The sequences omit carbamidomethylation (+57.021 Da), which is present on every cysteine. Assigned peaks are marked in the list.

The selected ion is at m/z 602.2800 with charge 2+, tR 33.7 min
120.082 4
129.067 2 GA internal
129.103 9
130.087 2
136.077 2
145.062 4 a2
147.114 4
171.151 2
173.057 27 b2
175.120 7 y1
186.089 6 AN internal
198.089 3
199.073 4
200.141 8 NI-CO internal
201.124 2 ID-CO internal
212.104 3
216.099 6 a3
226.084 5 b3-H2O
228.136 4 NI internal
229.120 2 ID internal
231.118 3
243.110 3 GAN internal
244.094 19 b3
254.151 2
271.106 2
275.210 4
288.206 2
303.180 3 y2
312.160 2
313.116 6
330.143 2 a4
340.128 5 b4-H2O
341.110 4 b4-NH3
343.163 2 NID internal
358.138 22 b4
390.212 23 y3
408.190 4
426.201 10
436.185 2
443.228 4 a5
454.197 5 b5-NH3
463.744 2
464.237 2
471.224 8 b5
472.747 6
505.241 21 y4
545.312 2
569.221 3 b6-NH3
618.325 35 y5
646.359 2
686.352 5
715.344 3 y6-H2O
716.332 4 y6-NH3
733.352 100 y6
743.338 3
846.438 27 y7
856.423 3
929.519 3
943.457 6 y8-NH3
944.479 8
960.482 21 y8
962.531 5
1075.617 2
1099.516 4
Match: DGANIDLDSQR
ID confidence: highly likely
Formula: C47H78N16O21
Calculated mass: 1202.5527 Da
Precursor error: -6.1 ppm
Explained intensity: 78%
Observed mass: 1202.545 Da

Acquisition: Organism of origin: Homo sapiens. The fragmentation method was HCD.